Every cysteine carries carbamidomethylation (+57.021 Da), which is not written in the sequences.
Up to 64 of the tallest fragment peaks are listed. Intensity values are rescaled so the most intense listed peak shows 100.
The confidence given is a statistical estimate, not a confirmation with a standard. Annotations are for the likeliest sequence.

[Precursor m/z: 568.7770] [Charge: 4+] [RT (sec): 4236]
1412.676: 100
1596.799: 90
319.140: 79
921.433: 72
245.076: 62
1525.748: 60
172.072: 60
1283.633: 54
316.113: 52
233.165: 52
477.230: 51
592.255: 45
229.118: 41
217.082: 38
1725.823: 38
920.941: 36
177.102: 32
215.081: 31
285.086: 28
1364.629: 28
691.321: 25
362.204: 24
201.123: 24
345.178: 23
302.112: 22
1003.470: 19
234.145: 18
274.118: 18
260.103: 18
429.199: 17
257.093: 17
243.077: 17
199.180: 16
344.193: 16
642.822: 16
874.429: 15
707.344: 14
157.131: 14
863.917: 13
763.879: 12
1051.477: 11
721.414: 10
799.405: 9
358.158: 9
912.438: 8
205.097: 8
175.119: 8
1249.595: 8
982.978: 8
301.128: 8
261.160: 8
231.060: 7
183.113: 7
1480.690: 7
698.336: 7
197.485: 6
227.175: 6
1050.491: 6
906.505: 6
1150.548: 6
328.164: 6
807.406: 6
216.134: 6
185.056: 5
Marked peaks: 1412.676 [y12]; 1596.799 [y14]; 319.140 [b3]; 245.076 [int DE]; 1525.748 [y13]; 172.072 [b2]; 1283.633 [y11]; 316.113 [int DEA]; 233.165 [int FI-CO]; 477.230 [y4]; 592.255 [y5]; 229.118 [int ID]; 217.082 [int DE-CO]; 1725.823 [y15]; 920.941 [y16++]; 177.102 [int GF-CO]; 691.321 [y6]; 362.204 [y3]; 201.123 [int ID-CO]; 345.178 [y3-NH3]; 302.112 [b3-NH3]; 234.145 [y2]; 429.199 [int IDEA]; 344.193 [y3-H2O]; 358.158 [int IDE]; 205.097 [int GF]; 301.128 [b3-H2O]; 261.160 [int FI]; 231.060 [int DD]; 698.336 [y12-NH3++]; 216.134 [y2-H2O]
First choice: NGFIDEALEGLREHVDDQSK, probability 99%
Molecular formula: C96H150N28O36 | Calculated monoisotopic mass: 2271.0768 Da | Precursor mass error: +0.9 ppm | Backbone bonds with an ion: 13 of 19 | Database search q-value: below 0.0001 | From protein: histidine kinase (SMACR_00616, A0A8S8ZHC5) | Neutral mass: 2271.079 Da | Order not fixed by the main ion series: N1-G2, G10-H14, S19-K20

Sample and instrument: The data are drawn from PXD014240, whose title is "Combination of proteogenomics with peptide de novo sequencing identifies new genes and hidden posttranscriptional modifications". The sample was sourced from Sordaria macrospora. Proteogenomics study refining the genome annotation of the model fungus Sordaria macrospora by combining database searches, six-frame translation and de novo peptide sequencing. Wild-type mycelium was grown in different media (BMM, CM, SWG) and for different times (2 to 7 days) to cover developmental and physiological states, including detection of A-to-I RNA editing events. Conditions of this sample: strain: R19027 (wild type); genotype: wild type; genome: PRJNA391581; material: mycelium; time: 7 days; medium: BMM liquid medium; method: trypsin digestion, pH 8. Enzymatic digestion was performed using trypsin.